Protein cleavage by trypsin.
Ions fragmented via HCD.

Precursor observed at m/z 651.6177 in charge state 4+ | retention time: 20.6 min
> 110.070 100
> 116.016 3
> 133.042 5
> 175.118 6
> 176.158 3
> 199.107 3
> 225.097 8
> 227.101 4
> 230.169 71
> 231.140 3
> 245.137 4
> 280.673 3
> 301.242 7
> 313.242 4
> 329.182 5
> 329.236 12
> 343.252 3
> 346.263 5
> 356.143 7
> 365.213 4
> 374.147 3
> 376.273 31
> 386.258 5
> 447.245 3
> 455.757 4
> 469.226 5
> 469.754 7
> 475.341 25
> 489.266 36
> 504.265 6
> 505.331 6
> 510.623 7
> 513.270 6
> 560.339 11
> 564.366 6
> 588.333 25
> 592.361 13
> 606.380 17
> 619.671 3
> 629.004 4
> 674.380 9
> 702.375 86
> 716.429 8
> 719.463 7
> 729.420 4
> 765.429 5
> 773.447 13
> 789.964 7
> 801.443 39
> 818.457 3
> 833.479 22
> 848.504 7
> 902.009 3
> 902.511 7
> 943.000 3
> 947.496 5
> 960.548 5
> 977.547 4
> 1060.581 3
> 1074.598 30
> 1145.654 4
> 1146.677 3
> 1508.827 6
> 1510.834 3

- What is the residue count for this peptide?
  Length: 16 residues.

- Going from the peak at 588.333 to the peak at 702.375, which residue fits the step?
  A difference of 114.042 is observed; it matches asparagine (N), residue mass 114.043.

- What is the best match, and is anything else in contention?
  1. [+229.1629]-VC[+57.0215]VNVHSFK[+229.1629]PEELMVK[+229.1629] - 99%

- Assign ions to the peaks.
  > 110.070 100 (H immonium)
> 116.016 3 (?)
> 133.042 5 (C(cam) immonium)
> 175.118 6 (?)
> 176.158 3 (?)
> 199.107 3 (int(PE-CO))
> 225.097 8 (int(HS))
> 227.101 4 (int(PE))
> 230.169 71 (cleaved tag)
> 231.140 3 (?)
> 245.137 4 (?)
> 280.673 3 (?)
> 301.242 7 (a1)
> 313.242 4 (?)
> 329.182 5 (?)
> 329.236 12 (b1)
> 343.252 3 (?)
> 346.263 5 (?)
> 356.143 7 (int(PEE))
> 365.213 4 (?)
> 374.147 3 (int(C[+57.0215]VN))
> 376.273 31 (y1)
> 386.258 5 (?)
> 447.245 3 (?)
> 455.757 4 (?)
> 469.226 5 (int(PEEL))
> 469.754 7 (b6²⁺)
> 475.341 25 (y2)
> 489.266 36 (b2)
> 504.265 6 (b7-H2O²⁺)
> 505.331 6 (int(FK[+229.1629]))
> 510.623 7 (b9³⁺)
> 513.270 6 (b7²⁺)
> 560.339 11 (a3)
> 564.366 6 (?)
> 588.333 25 (b3)
> 592.361 13 (int(SFK[+229.1629]))
> 606.380 17 (y3)
> 619.671 3 (?)
> 629.004 4 (b12³⁺)
> 674.380 9 (a4)
> 702.375 86 (b4)
> 716.429 8 (y8²⁺)
> 719.463 7 (y4)
> 729.420 4 (int(HSFK[+229.1629]))
> 765.429 5 (b9²⁺)
> 773.447 13 (a5)
> 789.964 7 (y9²⁺)
> 801.443 39 (b5)
> 818.457 3 (?)
> 833.479 22 (y10²⁺)
> 848.504 7 (y5)
> 902.009 3 (y11²⁺)
> 902.511 7 (y11²⁺ iso1)
> 943.000 3 (b12²⁺)
> 947.496 5 (?)
> 960.548 5 (?)
> 977.547 4 (y6)
> 1060.581 3 (?)
> 1074.598 30 (y7)
> 1145.654 4 (?)
> 1146.677 3 (?)
> 1508.827 6 (?)
> 1510.834 3 (?)

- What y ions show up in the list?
  y1, y2, y3, y4, y5, y6, y7, y8, y9, y10 and y11.

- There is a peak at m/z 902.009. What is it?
  What appears at m/z 902.009 is y11²⁺, namely the last 11 residues (HSFKPEELMVK), charge 2+.